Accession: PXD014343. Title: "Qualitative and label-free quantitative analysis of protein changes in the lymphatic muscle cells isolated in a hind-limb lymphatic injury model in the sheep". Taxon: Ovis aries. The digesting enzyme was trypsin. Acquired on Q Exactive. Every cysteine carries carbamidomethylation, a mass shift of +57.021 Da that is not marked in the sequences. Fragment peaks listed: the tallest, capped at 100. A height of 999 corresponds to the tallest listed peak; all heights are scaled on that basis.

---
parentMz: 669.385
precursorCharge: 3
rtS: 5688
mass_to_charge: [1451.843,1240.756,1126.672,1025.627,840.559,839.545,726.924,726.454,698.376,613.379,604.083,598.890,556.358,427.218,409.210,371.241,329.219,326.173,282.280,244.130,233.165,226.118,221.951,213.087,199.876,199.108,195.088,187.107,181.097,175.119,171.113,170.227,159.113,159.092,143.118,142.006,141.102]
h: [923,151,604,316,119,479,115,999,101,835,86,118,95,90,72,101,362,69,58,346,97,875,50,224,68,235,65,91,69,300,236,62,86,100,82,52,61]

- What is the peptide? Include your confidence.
  VSGLPTPDLTWLLGGKPVR (prob. 99%)

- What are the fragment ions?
  726.454: y7, 1451.843: y13, 226.118: b3-18, 613.379: y6, 1126.672: y10, 839.545: y8, 244.130: b3, 1025.627: y9, 175.119: y1, 171.113: internal GL, 199.108: internal PT, 213.087: internal PD, 371.241: y3, 159.092: immonium W, 556.358: y5, 187.107: b2, 427.218: internal TPDL, 159.113: a2, 143.118: internal GL-28, 326.173: internal PDL, 181.097: internal PT-18

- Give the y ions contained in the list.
  y1, y3, y5, y6, y7, y8, y9, y10 and y13.

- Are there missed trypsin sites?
  Missed cleavages: none.

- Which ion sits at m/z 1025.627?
  Ion: y9. m/z: 1025.627. Corresponds to the last 9 residues (WLLGGKPVR), charge 1+.